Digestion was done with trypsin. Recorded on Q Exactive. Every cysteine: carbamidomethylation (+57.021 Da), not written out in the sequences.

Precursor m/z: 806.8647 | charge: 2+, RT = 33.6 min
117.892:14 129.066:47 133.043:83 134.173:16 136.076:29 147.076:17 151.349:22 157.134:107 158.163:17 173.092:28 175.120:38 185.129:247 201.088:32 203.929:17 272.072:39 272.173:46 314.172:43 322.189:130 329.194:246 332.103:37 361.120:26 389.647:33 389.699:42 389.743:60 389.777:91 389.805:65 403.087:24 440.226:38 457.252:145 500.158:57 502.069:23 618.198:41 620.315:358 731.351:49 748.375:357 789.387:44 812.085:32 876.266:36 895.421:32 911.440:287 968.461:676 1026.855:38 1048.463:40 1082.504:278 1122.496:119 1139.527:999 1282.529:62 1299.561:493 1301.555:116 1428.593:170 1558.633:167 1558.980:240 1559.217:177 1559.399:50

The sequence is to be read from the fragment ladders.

A neutral mass of 1611.715 Da follows from the precursor at m/z 806.8647 with charge 2+.

Reading from the C-terminal end, the y series starts at water plus a proton (19.018):
y1 175.120: +156.102 = R
y2 272.173: +97.053 = P
y3 329.194: +57.021 = G
y4 457.252: +128.058 = Q
y5 620.315: +163.063 = Y
y6 748.375: +128.060 = Q
y7 911.440: +163.065 = Y
y8 968.461: +57.021 = G
y9 1082.504: +114.043 = N
y10 1139.527: +57.023 = G
y11 1299.561: +160.034 = C(+57.02)
y12 1428.593: +129.032 = E
Last y ion to whole peptide (MH+): 184.13 = a gap consistent with A + L/I

b-ion ladder, read starting at the N-terminus, from a single proton (1.007):
b2 185.129: +184.122 = a gap consistent with A + L/I
b3 314.172: +129.043 = E

Result: [184.122 Da]ECGNGYQYQGPR, incomplete where a mass is shown.

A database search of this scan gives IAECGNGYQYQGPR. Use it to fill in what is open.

The gap of 184.122 is IA, calculated 184.121.
Its calculated mass is 1611.710 Da, and the precursor gives 1611.715.

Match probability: 0.99
Interpreted peaks:
1139.527: y10
968.461: y8
1299.561: y11
620.315: y5
748.375: y6
911.440: y7
1082.504: y9
185.129: b2
329.194: y3
1428.593: y12
457.252: y4
1122.496: y10-NH3
157.134: a2
133.043: C(cam) immonium
1282.529: y11-NH3
731.351: y6-NH3
272.173: y2
314.172: b3
440.226: y4-NH3
175.120: y1
332.103: CGN internal
201.088: AE internal
136.076: Y immonium
173.092: AE-CO internal
361.120: AEC internal